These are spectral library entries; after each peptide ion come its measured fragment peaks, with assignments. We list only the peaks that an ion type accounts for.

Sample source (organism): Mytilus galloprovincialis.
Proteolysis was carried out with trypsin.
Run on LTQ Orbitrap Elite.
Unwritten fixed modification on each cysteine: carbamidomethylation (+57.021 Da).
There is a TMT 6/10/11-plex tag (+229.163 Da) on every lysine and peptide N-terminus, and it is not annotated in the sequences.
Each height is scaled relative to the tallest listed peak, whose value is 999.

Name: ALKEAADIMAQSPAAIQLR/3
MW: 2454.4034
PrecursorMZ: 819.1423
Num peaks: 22
169.0968 129 internal PA
175.1184 187 y1
230.1700 465 tag ion
240.1345 122 internal PAA
301.2068 174 b1
353.2178 126 internal PAAI
579.3470 95 b7^2
600.3832 205 y5
671.4196 306 y6
768.4707 931 y7
855.5025 999 y8
900.5819 106 b4
966.5314 143 y9-NH3
983.5607 617 y9
1054.6019 878 y10
1157.6914 740 b7
1185.6451 647 y11
1298.7244 697 y12
1484.7812 179 y14
1555.8076 265 y15
1684.8467 169 y16
1685.8398 206 y16 13C
Reliability: almost certain, 99%

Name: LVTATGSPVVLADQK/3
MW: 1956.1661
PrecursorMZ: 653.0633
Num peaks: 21
169.1334 179 internal PV-CO
197.1283 119 internal PV
230.1701 286 tag ion
343.2549 136 b1
376.2751 292 y1
442.3233 116 b2
487.3097 122 y2-NH3
504.3369 229 y2
543.3695 160 b3
614.4083 506 b4
619.3611 242 y3
690.3967 688 y4
715.4531 170 b5
772.4778 555 b6
803.4850 365 y5
831.5137 160 a7
841.4984 657 b7-H2O
859.5067 999 b7
902.5466 103 y6
1027.6306 117 a9
1055.6260 322 b9
Reliability: almost certain, 99%